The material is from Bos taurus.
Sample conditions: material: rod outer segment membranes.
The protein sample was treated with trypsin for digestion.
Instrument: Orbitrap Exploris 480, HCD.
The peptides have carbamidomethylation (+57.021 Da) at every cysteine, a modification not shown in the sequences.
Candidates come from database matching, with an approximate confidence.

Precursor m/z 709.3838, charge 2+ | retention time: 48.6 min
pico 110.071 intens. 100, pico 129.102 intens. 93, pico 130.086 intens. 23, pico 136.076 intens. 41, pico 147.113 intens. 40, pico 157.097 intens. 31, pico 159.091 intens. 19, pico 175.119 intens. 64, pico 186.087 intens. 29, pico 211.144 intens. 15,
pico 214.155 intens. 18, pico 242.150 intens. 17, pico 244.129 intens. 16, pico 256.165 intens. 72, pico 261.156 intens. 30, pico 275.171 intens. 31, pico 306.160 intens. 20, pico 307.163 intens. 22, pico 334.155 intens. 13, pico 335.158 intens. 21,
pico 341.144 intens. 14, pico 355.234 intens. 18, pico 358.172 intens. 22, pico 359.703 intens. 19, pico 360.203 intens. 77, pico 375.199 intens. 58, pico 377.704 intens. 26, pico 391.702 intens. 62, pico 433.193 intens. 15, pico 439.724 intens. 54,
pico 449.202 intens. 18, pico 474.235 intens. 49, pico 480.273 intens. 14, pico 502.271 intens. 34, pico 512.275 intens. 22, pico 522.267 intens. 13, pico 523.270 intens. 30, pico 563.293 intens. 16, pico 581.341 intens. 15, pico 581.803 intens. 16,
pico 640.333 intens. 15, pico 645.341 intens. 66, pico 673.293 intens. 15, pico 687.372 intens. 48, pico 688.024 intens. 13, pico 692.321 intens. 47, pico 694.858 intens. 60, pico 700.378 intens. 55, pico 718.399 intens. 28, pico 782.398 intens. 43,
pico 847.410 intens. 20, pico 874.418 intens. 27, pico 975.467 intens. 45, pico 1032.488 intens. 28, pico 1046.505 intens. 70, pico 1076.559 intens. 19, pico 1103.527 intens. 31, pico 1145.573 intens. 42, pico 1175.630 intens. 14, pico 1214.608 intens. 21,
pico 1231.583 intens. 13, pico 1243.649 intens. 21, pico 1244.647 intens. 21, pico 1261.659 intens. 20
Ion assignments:
175.12,y1 +R
563.29,y5
581.80,y11²⁺
1261.66,y12 +V
157.10,b2 +GV
256.17,b3 +V
355.23,b4 +V
1243.65,b13
874.42,y8-NH3
975.47,y9-NH3
1046.51,y10-NH3
1145.57,y11-NH3
1244.65,y12-NH3
129.10,a2
700.38,prec-H2O²⁺
Candidate peptides:
- GVVVATGDRTVMGR, 0.90
Elemental formula: C58H104N20O19S
Theoretical neutral mass: 1416.7507 Da
Organism: Bos taurus
Precursor neutral mass: 1416.753 Da
Order not shown by the fragments: G1-V2, A5-R9, T10-G13